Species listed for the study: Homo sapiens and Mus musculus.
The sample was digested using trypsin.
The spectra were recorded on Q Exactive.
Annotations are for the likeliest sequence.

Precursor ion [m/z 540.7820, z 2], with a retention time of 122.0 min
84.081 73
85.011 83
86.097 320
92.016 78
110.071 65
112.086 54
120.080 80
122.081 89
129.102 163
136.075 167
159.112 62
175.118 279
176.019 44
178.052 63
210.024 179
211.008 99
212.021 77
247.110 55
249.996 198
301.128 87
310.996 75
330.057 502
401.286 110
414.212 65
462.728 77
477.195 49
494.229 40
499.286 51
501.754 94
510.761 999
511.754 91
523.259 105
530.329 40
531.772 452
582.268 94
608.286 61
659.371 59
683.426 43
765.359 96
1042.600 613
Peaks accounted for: none made
Assignment: none found